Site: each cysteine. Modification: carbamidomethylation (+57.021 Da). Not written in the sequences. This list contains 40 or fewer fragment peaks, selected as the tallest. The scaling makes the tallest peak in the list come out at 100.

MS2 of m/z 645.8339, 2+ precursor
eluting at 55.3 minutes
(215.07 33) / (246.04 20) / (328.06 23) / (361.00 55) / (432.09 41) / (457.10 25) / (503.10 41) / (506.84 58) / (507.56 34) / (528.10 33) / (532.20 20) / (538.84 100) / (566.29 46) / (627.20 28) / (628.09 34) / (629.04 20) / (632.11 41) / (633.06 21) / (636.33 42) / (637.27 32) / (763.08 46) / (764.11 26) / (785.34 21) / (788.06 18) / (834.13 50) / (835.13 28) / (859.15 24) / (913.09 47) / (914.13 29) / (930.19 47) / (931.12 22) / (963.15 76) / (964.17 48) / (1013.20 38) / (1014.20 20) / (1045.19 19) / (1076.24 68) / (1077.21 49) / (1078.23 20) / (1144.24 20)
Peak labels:
246.04,y2 +VK
361.00,y3 +D
432.09,y4 +A
503.10,y5 +A
632.11,y6 +E
763.08,y7 +M
834.13,y8 +A
963.15,y9 +E
1076.24,y10 +I
538.84,y10(2+)
215.07,b2 +TL
328.06,b3 +I
457.10,b4 +E
528.10,b5 +A
788.06,b7 +ME
859.15,b8 +A
930.19,b9 +A
1045.19,b10 +D
1144.24,b11 +V
636.33,precursor-H2O(2+)
633.06,y6 M+1
764.11,y7 M+1
835.13,y8 M+1
931.12,b9 M+1
964.17,y9 M+1
1077.21,y10 M+1
Proposed peptide: TLIEAMEAADVK
Confidence: almost certain, 99%
Theoretical neutral mass: 1289.6537 Da
Precursor mass error: -0.4 ppm
Explained intensity: 69%
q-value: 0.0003
Observed mass: 1289.653 Da
Order not shown by the fragments: T1-L2

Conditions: The proteins had been digested by trypsin. Dissociation method: CID. MS2 resolution: low (0.5 m/z tolerance).